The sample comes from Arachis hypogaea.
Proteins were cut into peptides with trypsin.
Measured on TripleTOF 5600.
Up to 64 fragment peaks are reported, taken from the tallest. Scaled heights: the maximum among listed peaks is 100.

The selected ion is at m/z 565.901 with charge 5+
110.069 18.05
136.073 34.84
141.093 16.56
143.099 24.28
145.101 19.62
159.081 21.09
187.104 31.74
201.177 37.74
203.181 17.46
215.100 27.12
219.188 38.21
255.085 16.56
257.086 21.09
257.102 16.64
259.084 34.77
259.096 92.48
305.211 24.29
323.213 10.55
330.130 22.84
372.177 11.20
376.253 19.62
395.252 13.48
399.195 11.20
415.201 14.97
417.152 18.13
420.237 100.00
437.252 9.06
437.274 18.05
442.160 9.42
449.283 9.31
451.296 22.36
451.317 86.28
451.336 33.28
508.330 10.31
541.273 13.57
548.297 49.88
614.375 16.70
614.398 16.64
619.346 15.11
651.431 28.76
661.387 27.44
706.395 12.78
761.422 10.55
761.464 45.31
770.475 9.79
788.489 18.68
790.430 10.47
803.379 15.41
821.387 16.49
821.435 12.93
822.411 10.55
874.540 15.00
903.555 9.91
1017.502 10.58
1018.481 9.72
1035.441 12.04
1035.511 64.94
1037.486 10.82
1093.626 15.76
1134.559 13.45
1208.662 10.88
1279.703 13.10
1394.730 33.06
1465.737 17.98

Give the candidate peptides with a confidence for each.
(itraq8)-DQASDVDVLLADADGTFHSIK(itraq8)
How sure: very high, 99%
Close rivals: none found

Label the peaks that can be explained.
mz,ion
451.317,y1 +K(itraq8)
651.431,y3 +SI
788.489,y4 +H
1093.626,y7 +GTF
1208.662,y8 +D
1279.703,y9 +A
1394.730,y10 +D
1465.737,y11 +A
420.237,b1 +(itraq8)-D
548.297,b2 +Q
619.346,b3 +A
821.387,b5 +SD
1134.559,b8 +VDV
770.475,y4-H2O
803.379,b5-H2O
1018.481,b7-NH3
330.130,int(DVD)
110.069,immonium H
305.211,intact tag

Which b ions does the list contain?
b1, b2, b3, b5 and b8.

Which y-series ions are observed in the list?
y1, y3, y4, y7, y8, y9, y10 and y11.

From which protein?
Dolichyl-diphosphooligosaccharide--protein glycosyltransferase subunit 2 (Ahy_A06g027778, A0A445CPR3), residues 149 to 169; it is shared, with other genes numbering 1.

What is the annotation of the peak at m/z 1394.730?
Assignment for m/z 1394.730: y10, i.e. the last 10 residues (DADGTFHSIK), charge 1+.